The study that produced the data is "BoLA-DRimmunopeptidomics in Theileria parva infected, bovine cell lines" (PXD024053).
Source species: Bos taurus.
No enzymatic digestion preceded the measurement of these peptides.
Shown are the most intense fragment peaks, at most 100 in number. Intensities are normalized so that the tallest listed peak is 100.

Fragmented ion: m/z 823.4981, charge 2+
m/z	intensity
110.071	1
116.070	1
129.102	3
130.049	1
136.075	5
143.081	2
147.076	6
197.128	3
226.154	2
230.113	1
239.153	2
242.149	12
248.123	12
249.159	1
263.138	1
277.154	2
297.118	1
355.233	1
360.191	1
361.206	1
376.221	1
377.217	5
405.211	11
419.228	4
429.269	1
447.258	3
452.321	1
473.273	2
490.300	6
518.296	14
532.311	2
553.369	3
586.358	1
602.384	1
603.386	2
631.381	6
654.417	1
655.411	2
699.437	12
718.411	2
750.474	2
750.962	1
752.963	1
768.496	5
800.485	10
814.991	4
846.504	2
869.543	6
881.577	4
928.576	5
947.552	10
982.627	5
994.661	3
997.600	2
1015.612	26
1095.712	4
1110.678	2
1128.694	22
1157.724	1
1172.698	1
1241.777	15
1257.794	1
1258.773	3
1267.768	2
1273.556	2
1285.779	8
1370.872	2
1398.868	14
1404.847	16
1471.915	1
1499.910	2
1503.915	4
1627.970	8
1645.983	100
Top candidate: AAVYLLSKTPKLLTQ (99%)
Modifications: none; Mass error: +0.1 ppm; Share of listed intensity explained: 82%; Bond coverage: 13 of 14; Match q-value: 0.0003; Taxon: Bos taurus; Measured neutral mass: 1644.982 Da; Residues the ladder does not order: none
Ions assigned: y1 = 147.08, y2 = 248.12, y3 = 361.21, y5 = 602.38, y6 = 699.44, y7 = 800.49, y8 = 928.58, y9 = 1015.61, y10 = 1128.69, y11 = 1241.78, y12 = 1404.85, y13 = 1503.92, b2 = 143.08, b3 = 242.15, b4 = 405.21, b5 = 518.30, b6 = 631.38, b7 = 718.41, b8 = 846.50, b9 = 947.55, b11 = 1172.70, b12 = 1285.78, b13 = 1398.87, b14 = 1499.91, y1-NH3 = 130.05, y2-H2O = 230.11, y9-H2O = 997.60, y10-H2O = 1110.68, b12-H2O = 1267.77, a4 = 377.22, a5 = 490.30, a6 = 603.39, a12 = 1257.79, a13 = 1370.87, a14 = 1471.92, parent = 1645.98, internal PK = 226.15, internal YL-CO = 249.16, internal VY = 263.14, internal YL = 277.15, internal VYL = 376.22, internal AVYL = 447.26, internal PKLL = 452.32, internal PKLLT = 553.37, imm(Y) = 136.08